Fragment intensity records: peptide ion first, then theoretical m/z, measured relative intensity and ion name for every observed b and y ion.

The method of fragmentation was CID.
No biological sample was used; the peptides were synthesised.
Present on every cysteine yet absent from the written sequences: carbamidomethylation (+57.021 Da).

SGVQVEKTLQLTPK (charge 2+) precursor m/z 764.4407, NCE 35
mz:1383.82; I:1; ion:y12
mz:1381.77; I:7; ion:b13
mz:1284.75; I:94; ion:y11
mz:1284.72; I:94; ion:b12
mz:1183.67; I:31; ion:b11
mz:1156.69; I:63; ion:y10
mz:1070.58; I:31; ion:b10
mz:1057.63; I:100; ion:y9
mz:942.53; I:21; ion:b9
mz:928.58; I:71; ion:y8
mz:829.44; I:20; ion:b8
mz:800.49; I:60; ion:y7
mz:728.39; I:32; ion:b7
mz:720.92; I:19; ion:y13++
mz:699.44; I:43; ion:y6
mz:692.41; I:21; ion:y12++
mz:691.39; I:40; ion:b13++
mz:642.88; I:28; ion:y11++
mz:642.86; I:28; ion:b12++
mz:600.30; I:31; ion:b6
mz:592.34; I:8; ion:b11++
mz:586.36; I:33; ion:y5
mz:578.85; I:11; ion:y10++
mz:529.32; I:6; ion:y9++
mz:471.26; I:24; ion:b5
mz:464.79; I:6; ion:y8++
mz:458.30; I:15; ion:y4
mz:415.22; I:3; ion:b8++
mz:400.75; I:1; ion:y7++
mz:372.19; I:15; ion:b4
mz:345.21; I:36; ion:y3
mz:244.17; I:45; ion:y2
mz:244.13; I:45; ion:b3

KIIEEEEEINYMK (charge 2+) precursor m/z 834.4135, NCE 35
mz:1539.72; I:41; ion:y12
mz:1521.71; I:32; ion:b12
mz:1426.64; I:100; ion:y11
mz:1390.67; I:29; ion:b11
mz:1313.56; I:68; ion:y10
mz:1227.61; I:28; ion:b10
mz:1184.51; I:79; ion:y9
mz:1113.57; I:44; ion:b9
mz:1055.47; I:57; ion:y8
mz:1000.48; I:41; ion:b8
mz:926.43; I:41; ion:y7
mz:871.44; I:22; ion:b7
mz:797.39; I:40; ion:y6
mz:770.37; I:30; ion:y12++
mz:761.36; I:22; ion:b12++
mz:742.40; I:20; ion:b6
mz:713.82; I:1; ion:y11++
mz:695.84; I:21; ion:b11++
mz:668.34; I:37; ion:y5
mz:657.28; I:6; ion:y10++
mz:614.31; I:9; ion:b10++
mz:613.36; I:15; ion:b5
mz:592.76; I:1; ion:y9++
mz:557.29; I:7; ion:b9++
mz:555.26; I:40; ion:y4
mz:528.24; I:6; ion:y8++
mz:484.31; I:12; ion:b4
mz:441.22; I:16; ion:y3
mz:436.22; I:1; ion:b7++
mz:355.27; I:8; ion:b3
mz:278.15; I:9; ion:y2
mz:242.19; I:1; ion:b2

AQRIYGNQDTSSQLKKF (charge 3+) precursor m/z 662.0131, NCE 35
mz:1562.76; I:5; ion:b14
mz:1449.67; I:6; ion:b13
mz:1352.68; I:1; ion:y12
mz:1321.61; I:3; ion:b12
mz:1295.66; I:1; ion:y11
mz:1234.58; I:4; ion:b11
mz:1181.62; I:1; ion:y10
mz:1147.55; I:12; ion:b10
mz:1053.56; I:41; ion:y9
mz:1046.50; I:66; ion:b9
mz:957.00; I:2; ion:y16++
mz:938.53; I:43; ion:y8
mz:931.47; I:21; ion:b8
mz:909.98; I:94; ion:b16++
mz:845.93; I:36; ion:b15++
mz:837.48; I:65; ion:y7
mz:814.92; I:17; ion:y14++
mz:803.42; I:45; ion:b7
mz:781.88; I:41; ion:b14++
mz:758.38; I:14; ion:y13++
mz:750.45; I:41; ion:y6
mz:725.34; I:23; ion:b13++
mz:689.37; I:24; ion:b6
mz:676.84; I:7; ion:y12++
mz:648.33; I:9; ion:y11++
mz:632.35; I:79; ion:b5
mz:617.79; I:15; ion:b11++
mz:591.31; I:10; ion:y10++
mz:574.28; I:26; ion:b10++
mz:535.36; I:40; ion:y4
mz:527.28; I:15; ion:y9++
mz:523.75; I:31; ion:b9++
mz:469.77; I:100; ion:y8++
mz:469.29; I:15; ion:b4
mz:466.24; I:30; ion:b8++
mz:422.28; I:32; ion:y3
mz:419.25; I:11; ion:y7++
mz:402.21; I:13; ion:b7++
mz:375.73; I:6; ion:y6++
mz:356.20; I:18; ion:b3
mz:345.19; I:4; ion:b6++
mz:332.21; I:1; ion:y5++
mz:316.68; I:2; ion:b5++
mz:294.18; I:42; ion:y2
mz:268.18; I:2; ion:y4++
mz:235.15; I:2; ion:b4++
mz:211.64; I:1; ion:y3++
mz:200.10; I:2; ion:b2

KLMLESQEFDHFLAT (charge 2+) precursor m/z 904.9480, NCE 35
mz:1689.83; I:1; ion:b14
mz:1680.79; I:2; ion:y14
mz:1618.79; I:1; ion:b13
mz:1567.71; I:3; ion:y13
mz:1505.71; I:2; ion:b12
mz:1436.67; I:3; ion:y12
mz:1358.64; I:6; ion:b11
mz:1323.59; I:4; ion:y11
mz:1221.58; I:12; ion:b10
mz:1194.54; I:8; ion:y10
mz:1107.51; I:3; ion:y9
mz:1106.56; I:5; ion:b9
mz:979.45; I:3; ion:y8
mz:959.49; I:6; ion:b8
mz:850.41; I:4; ion:y7
mz:845.42; I:89; ion:b14++
mz:830.44; I:4; ion:b7
mz:809.90; I:100; ion:b13++
mz:784.36; I:1; ion:y13++
mz:753.36; I:33; ion:b12++
mz:718.84; I:1; ion:y12++
mz:703.34; I:3; ion:y6
mz:702.39; I:2; ion:b6
mz:679.82; I:26; ion:b11++
mz:662.30; I:1; ion:y11++
mz:615.35; I:7; ion:b5
mz:611.29; I:1; ion:b10++
mz:588.31; I:4; ion:y5
mz:554.26; I:1; ion:y9++
mz:490.23; I:1; ion:y8++
mz:486.31; I:3; ion:b4
mz:480.25; I:1; ion:b8++
mz:451.26; I:1; ion:y4
mz:373.23; I:1; ion:b3
mz:304.19; I:1; ion:y3

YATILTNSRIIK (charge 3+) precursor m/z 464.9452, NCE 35
mz:1133.63; I:1; ion:b10
mz:1057.67; I:1; ion:y9
mz:1020.55; I:1; ion:b9
mz:944.59; I:1; ion:y8
mz:864.45; I:1; ion:b8
mz:831.50; I:1; ion:y7
mz:777.41; I:1; ion:b7
mz:730.46; I:1; ion:y6
mz:663.37; I:1; ion:b6
mz:615.38; I:19; ion:y11++
mz:579.86; I:100; ion:y10++
mz:567.32; I:1; ion:b10++
mz:562.32; I:1; ion:b5
mz:529.38; I:21; ion:y4
mz:529.34; I:21; ion:y9++
mz:472.80; I:24; ion:y8++
mz:449.24; I:1; ion:b4
mz:416.26; I:7; ion:y7++
mz:373.28; I:1; ion:y3
mz:365.73; I:1; ion:y6++
mz:336.16; I:4; ion:b3
mz:308.71; I:1; ion:y5++
mz:265.19; I:1; ion:y4++
mz:260.20; I:1; ion:y2
mz:235.11; I:21; ion:b2
mz:187.14; I:1; ion:y3++
mz:147.11; I:1; ion:y1

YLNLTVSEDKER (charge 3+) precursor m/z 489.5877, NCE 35
mz:1163.59; I:1; ion:b10
mz:1076.56; I:1; ion:y9
mz:1035.50; I:1; ion:b9
mz:963.47; I:7; ion:y8
mz:920.47; I:1; ion:b8
mz:862.43; I:7; ion:y7
mz:791.43; I:1; ion:b7
mz:763.36; I:27; ion:y6
mz:704.40; I:1; ion:b6
mz:676.33; I:5; ion:y5
mz:652.35; I:98; ion:y11++
mz:646.82; I:3; ion:b11++
mz:605.33; I:4; ion:b5
mz:547.28; I:5; ion:y4
mz:538.78; I:54; ion:y9++
mz:504.28; I:8; ion:b4
mz:482.24; I:15; ion:y8++
mz:432.26; I:19; ion:y3
mz:431.72; I:20; ion:y7++
mz:391.20; I:29; ion:b3
mz:338.67; I:2; ion:y5++
mz:304.16; I:5; ion:y2
mz:277.15; I:100; ion:b2
mz:274.15; I:7; ion:y4++
mz:216.63; I:2; ion:y3++
mz:175.12; I:6; ion:y1
mz:152.58; I:1; ion:y2++

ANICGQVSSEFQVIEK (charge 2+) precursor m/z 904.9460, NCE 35
mz:1662.78; I:4; ion:b15
mz:1623.80; I:1; ion:y14
mz:1533.74; I:11; ion:b14
mz:1510.72; I:10; ion:y13
mz:1420.65; I:18; ion:b13
mz:1350.69; I:26; ion:y12
mz:1321.58; I:7; ion:b12
mz:1293.67; I:7; ion:y11
mz:1193.53; I:5; ion:b11
mz:1165.61; I:38; ion:y10
mz:1066.54; I:100; ion:y9
mz:1046.46; I:6; ion:b10
mz:979.51; I:29; ion:y8
mz:917.41; I:1; ion:b9
mz:892.48; I:9; ion:y7
mz:869.43; I:2; ion:y15++
mz:830.38; I:9; ion:b8
mz:812.41; I:35; ion:y14++
mz:763.43; I:17; ion:y6
mz:755.86; I:23; ion:y13++
mz:743.35; I:29; ion:b7
mz:675.85; I:1; ion:y12++
mz:647.34; I:1; ion:y11++
mz:644.28; I:8; ion:b6
mz:616.37; I:9; ion:y5
mz:583.31; I:1; ion:y10++
mz:516.22; I:2; ion:b5
mz:490.26; I:1; ion:y8++
mz:488.31; I:10; ion:y4
mz:459.20; I:6; ion:b4
mz:389.24; I:16; ion:y3
mz:299.17; I:2; ion:b3
mz:276.16; I:3; ion:y2

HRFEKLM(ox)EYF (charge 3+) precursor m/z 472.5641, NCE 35
mz:1122.52; I:1; ion:y8
mz:1087.54; I:1; ion:b8
mz:975.45; I:1; ion:y7
mz:958.49; I:1; ion:b7
mz:846.41; I:1; ion:y6
mz:811.46; I:1; ion:b6
mz:718.31; I:1; ion:y5
mz:698.37; I:1; ion:b5
mz:639.81; I:1; ion:y9++
mz:625.80; I:100; ion:b9++
mz:605.23; I:1; ion:y4
mz:570.28; I:4; ion:b4
mz:561.76; I:2; ion:y8++
mz:544.27; I:15; ion:b8++
mz:488.23; I:2; ion:y7++
mz:479.75; I:3; ion:b7++
mz:441.24; I:2; ion:b3
mz:423.71; I:6; ion:y6++
mz:406.23; I:2; ion:b6++
mz:349.69; I:1; ion:b5++
mz:329.15; I:5; ion:y2
mz:294.17; I:7; ion:b2
mz:285.64; I:1; ion:b4++
mz:221.12; I:1; ion:b3++
mz:166.09; I:16; ion:y1
mz:147.59; I:1; ion:b2++

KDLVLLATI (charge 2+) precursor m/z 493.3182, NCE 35
mz:857.53; I:1; ion:y8
mz:854.53; I:46; ion:b8
mz:753.49; I:100; ion:b7
mz:742.51; I:4; ion:y7
mz:682.45; I:78; ion:b6
mz:629.42; I:5; ion:y6
mz:569.37; I:88; ion:b5
mz:530.35; I:41; ion:y5
mz:456.28; I:42; ion:b4
mz:427.77; I:59; ion:b8++
mz:417.27; I:59; ion:y4
mz:377.25; I:6; ion:b7++
mz:357.21; I:5; ion:b3
mz:341.73; I:1; ion:b6++
mz:304.19; I:43; ion:y3
mz:244.13; I:2; ion:b2
mz:233.15; I:68; ion:y2

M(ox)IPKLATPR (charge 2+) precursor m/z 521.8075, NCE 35
mz:895.57; I:1; ion:y8
mz:868.50; I:1; ion:b8
mz:782.49; I:100; ion:y7
mz:771.44; I:1; ion:b7
mz:685.44; I:3; ion:y6
mz:670.40; I:2; ion:b6
mz:599.36; I:2; ion:b5
mz:557.34; I:17; ion:y5
mz:486.27; I:1; ion:b4
mz:448.29; I:1; ion:y8++
mz:444.26; I:9; ion:y4
mz:434.75; I:1; ion:b8++
mz:391.75; I:62; ion:y7++
mz:386.23; I:1; ion:b7++
mz:373.22; I:4; ion:y3
mz:358.18; I:1; ion:b3
mz:343.22; I:1; ion:y6++
mz:335.70; I:1; ion:b6++
mz:300.18; I:1; ion:b5++
mz:279.17; I:1; ion:y5++
mz:272.17; I:2; ion:y2
mz:261.13; I:10; ion:b2
mz:175.12; I:1; ion:y1